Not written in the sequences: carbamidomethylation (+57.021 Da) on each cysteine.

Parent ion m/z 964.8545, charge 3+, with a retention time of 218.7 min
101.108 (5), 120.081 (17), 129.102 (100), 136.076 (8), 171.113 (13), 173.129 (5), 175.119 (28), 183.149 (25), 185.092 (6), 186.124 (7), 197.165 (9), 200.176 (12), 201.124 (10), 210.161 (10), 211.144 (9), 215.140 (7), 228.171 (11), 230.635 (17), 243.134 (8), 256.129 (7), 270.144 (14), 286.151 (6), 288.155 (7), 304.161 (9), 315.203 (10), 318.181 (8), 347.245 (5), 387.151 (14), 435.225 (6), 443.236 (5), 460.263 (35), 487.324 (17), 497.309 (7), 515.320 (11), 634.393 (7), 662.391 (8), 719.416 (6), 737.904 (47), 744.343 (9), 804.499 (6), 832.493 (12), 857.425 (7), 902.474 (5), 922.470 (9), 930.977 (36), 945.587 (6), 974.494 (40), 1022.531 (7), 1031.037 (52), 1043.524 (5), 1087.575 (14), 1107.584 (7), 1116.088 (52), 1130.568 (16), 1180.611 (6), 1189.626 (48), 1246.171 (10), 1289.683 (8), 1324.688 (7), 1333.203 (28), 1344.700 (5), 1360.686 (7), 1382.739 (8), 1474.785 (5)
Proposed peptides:
- KVSSLFGILSPSSDLTLSSVLWDRER	confident, 99%
Mods: none
Monoisotopic mass: 2891.5393 Da
Explained intensity: 80%
Bond coverage: 14 of 25
From protein: Nuclear pore complex protein Nup133 (NUP133, Q8WUM0)
Location: 258-283
Observed mass: 2891.542 Da
Fragment ions:
101.108 5 a1
120.081 17 Imm-F
129.102 100 ?
136.076 8 ?
171.113 13 internal GI
173.129 5 internal SL-CO
175.119 28 y1
183.149 25 ?
185.092 6 internal SP
186.124 7 ?
197.165 9 ?
200.176 12 a2
201.124 10 internal SL
210.161 10 b2-H2O
211.144 9 b2-NH3
215.140 7 internal LT
228.171 11 b2
230.635 17 y3++
243.134 8 ?
256.129 7 ?
270.144 14 internal SSL-H2O
286.151 6 y2-H2O
288.155 7 internal SSL
304.161 9 y2
315.203 10 b3
318.181 8 internal LFG
347.245 5 ?
387.151 14 internal PSSD
435.225 6 internal SSLF
443.236 5 y3-NH3
460.263 35 y3
487.324 17 a5
497.309 7 b5-H2O
515.320 11 b5
634.393 7 a6
662.391 8 b6
719.416 6 b7
737.904 47 y12++
744.343 9 y5-NH3
804.499 6 a8
832.493 12 b8
857.425 7 y6-NH3
902.474 5 ?
922.470 9 y16-NH3++
930.977 36 y16++
945.587 6 b9
974.494 40 y17++
1022.531 7 y18-NH3++
1031.037 52 y18++
1043.524 5 y8-NH3
1087.575 14 y19++
1107.584 7 y20-NH3++
1116.088 52 y20++
1130.568 16 y9-NH3
1180.611 6 y21-H2O++
1189.626 48 y21++
1246.171 10 y22++
1289.683 8 y23++
1324.688 7 y24-NH3++
1333.203 28 y24++
1344.700 5 y11-NH3
1360.686 7 ?
1382.739 8 y25++
1474.785 5 ?

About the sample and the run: The origin of the sample is Homo sapiens. Proteins were subjected to digestion with trypsin. Precursor fragmentation: HCD.